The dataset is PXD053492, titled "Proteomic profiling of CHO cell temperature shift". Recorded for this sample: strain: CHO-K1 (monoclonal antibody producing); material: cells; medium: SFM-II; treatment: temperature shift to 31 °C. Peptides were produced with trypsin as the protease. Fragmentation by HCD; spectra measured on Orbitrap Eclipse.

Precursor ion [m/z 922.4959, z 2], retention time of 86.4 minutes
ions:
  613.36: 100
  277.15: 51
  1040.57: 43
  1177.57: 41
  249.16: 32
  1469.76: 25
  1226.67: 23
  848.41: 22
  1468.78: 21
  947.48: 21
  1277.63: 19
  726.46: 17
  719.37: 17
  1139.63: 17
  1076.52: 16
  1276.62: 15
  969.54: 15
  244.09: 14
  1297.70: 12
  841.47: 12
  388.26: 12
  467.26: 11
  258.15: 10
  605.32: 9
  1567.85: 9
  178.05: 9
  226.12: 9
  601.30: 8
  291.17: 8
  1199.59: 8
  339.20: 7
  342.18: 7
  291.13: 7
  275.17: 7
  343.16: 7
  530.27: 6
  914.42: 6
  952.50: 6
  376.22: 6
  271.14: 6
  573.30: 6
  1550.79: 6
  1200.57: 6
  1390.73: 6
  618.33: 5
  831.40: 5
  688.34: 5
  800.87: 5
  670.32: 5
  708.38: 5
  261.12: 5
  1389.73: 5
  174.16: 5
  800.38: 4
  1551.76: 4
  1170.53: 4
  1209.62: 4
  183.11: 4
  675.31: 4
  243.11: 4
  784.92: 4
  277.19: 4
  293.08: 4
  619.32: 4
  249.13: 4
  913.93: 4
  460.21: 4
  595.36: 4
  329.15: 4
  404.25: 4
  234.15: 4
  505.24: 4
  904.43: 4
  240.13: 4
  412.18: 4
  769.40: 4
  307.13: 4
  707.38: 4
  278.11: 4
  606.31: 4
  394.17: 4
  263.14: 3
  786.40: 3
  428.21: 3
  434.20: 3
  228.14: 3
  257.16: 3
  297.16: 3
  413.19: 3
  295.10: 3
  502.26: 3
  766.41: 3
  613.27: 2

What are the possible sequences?
  IYVGNASVAQDIPQLQK - 0.99

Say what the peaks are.
PQ internal (226.12); GNA internal (243.11); QD internal (244.09); a2 (249.16); y2-H2O (257.16); y2-NH3 (258.15); YV internal (263.14); VGN internal (271.14); y2 (275.17); b2 (277.15); IPQ internal (339.20); VGNA internal (342.18); b3 (376.22); y3 (388.26); AQDI internal (428.21); YVGN internal (434.20); PQLQ internal (467.26); b5-NH3 (530.27); b6-NH3 (601.30); y11-NH3(2+) (605.32); y5 (613.36); b6 (618.33); b7-NH3 (688.34); y6 (726.46); b8-H2O (786.40); y7 (841.47); y8-NH3 (952.50); y8 (969.54); y9 (1040.57); y10 (1139.63); y11 (1226.67); y12 (1297.70); y14 (1468.78); y15-NH3 (1550.79); y15 (1567.85)

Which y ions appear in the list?
y2, y3, y5, y6, y7, y8, y9, y10, y11, y12, y14 and y15.

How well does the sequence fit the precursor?
Compared with the calculated m/z (922.4993), the error amounts to -3.6 ppm.

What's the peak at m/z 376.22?
m/z 376.22, ion b3, the first 3 residues (IYV), charge 1+.

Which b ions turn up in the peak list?
b2, b3 and b6.